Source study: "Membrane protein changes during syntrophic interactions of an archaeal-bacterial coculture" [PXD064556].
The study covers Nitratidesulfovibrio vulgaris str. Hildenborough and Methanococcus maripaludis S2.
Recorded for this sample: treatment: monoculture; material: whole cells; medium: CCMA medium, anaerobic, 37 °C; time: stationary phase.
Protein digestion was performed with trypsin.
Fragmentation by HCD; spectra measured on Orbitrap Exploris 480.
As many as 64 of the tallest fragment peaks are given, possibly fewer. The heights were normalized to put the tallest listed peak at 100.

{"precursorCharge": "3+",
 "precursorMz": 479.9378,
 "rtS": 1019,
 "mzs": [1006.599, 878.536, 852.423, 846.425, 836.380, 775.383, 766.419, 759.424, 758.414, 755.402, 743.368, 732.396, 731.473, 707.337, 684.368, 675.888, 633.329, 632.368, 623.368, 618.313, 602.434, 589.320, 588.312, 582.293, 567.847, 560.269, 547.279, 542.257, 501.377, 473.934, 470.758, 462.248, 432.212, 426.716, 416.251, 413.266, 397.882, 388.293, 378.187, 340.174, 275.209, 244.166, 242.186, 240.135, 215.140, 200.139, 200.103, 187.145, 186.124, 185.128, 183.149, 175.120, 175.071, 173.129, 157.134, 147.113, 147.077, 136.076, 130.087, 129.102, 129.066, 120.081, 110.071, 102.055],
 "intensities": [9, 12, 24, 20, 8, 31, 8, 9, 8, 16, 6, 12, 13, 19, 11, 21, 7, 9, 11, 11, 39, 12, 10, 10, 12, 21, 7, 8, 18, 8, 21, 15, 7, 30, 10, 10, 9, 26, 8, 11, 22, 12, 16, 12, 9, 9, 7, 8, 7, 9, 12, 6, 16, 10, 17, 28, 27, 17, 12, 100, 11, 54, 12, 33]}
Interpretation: SSEKQFETILKK [0.99]
PTMs: none | Precursor error: +2.8 ppm | Bonds covered: 11 of 11 | Protein: Global nitrogen regulator NrpR (nrpR, Q6LZL7) | Position in protein: 227-238 | Species: Methanococcus maripaludis
Annotation:
147.113  y1 +K
275.209  y2 +K
388.293  y3 +L
501.377  y4 +I
731.473  y6 +ET
878.536  y7 +F
1006.599  y8 +Q
567.847  y9++ +K
632.368  y10++ +E
675.888  y11++ +S
175.071  b2 +SS
432.212  b4 +EK
560.269  b5 +Q
707.337  b6 +F
836.380  b7 +E
129.102  y1-H2O
130.087  y1-NH3
623.368  y10-H2O++
542.257  b5-H2O
147.077  a2
473.934  parent-H2O+++
187.145  internal-TI-CO
215.140  internal-TI
242.186  internal-LK
102.055  imm(E)
120.081  imm(F)
Probable co-eluting peptide: IGRIEDATPIPHDGTTPK/4 at m/z 480.26, with y2 244.166, y6 618.313, b6 684.368, b7 755.402, y8 852.423